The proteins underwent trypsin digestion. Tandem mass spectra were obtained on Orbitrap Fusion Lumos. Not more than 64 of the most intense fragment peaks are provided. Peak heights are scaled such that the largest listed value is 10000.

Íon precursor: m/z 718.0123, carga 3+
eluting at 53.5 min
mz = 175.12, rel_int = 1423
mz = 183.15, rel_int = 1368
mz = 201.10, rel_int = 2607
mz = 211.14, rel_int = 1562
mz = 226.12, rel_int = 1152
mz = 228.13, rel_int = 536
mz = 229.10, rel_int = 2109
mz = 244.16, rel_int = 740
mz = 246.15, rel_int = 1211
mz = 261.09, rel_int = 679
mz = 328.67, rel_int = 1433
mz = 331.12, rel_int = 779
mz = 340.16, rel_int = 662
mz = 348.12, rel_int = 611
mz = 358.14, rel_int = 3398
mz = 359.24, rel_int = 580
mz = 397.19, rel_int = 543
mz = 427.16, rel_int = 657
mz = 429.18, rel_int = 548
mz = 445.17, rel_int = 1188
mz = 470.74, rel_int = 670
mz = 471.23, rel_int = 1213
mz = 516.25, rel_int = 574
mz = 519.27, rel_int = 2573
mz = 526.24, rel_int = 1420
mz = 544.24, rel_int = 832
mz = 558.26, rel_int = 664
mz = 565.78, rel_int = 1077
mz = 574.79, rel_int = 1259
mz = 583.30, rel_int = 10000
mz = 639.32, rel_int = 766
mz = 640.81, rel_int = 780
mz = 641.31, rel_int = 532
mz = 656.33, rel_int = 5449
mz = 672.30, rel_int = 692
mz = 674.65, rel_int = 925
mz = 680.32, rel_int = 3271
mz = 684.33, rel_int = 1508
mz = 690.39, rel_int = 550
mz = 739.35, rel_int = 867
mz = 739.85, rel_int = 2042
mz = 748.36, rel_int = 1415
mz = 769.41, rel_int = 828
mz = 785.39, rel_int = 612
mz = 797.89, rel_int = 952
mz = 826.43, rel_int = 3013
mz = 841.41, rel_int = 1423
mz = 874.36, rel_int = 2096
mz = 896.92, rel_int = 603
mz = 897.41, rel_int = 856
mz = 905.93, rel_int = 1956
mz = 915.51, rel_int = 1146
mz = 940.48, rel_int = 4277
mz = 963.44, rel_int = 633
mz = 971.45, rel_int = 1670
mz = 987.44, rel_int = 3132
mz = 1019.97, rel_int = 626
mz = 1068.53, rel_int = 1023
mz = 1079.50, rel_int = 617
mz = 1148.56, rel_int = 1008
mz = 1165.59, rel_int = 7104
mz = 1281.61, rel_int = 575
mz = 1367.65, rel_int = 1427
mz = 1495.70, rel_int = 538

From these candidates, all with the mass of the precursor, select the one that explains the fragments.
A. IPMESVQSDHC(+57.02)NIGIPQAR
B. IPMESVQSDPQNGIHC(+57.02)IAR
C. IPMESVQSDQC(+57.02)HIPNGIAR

Chosen: B (IPMESVQSDPQNGIHC(+57.02)IAR).

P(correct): 99%
Fragment annotation: 175.12 = y1, 183.15 = a2, 201.10 = int(PM-28), 211.14 = b2, 226.12 = int(PQ), 228.13 = int(VQ), 229.10 = int(PM), 246.15 = y2, 261.09 = int(ME), 328.67 = y5^2+, 331.12 = int(QSD), 340.16 = int(PQN), 348.12 = int(MES), 358.14 = int(PME), 359.24 = y3, 445.17 = int(PMES), 470.74 = y8^2+, 471.23 = b4, 519.27 = y4, 544.24 = int(PMESV), 558.26 = b5, 574.79 = y10-17^2+, 583.30 = y10^2+, 639.32 = b6-18, 640.81 = y11^2+, 656.33 = y5, 672.30 = int(PMESVQ), 680.32 = y18^3+, 684.33 = y12^2+, 739.35 = y13-18^2+, 739.85 = y13-17^2+, 748.36 = y13^2+, 769.41 = y6, 785.39 = b7, 797.89 = y14^2+, 826.43 = y7, 841.41 = y15^2+, 896.92 = y16-18^2+, 905.93 = y16^2+, 940.48 = y8, 971.45 = y17^2+, 987.44 = b9, 1019.97 = y18^2+, 1068.53 = y9, 1148.56 = y10-17, 1165.59 = y10, 1367.65 = y12, 1495.70 = y13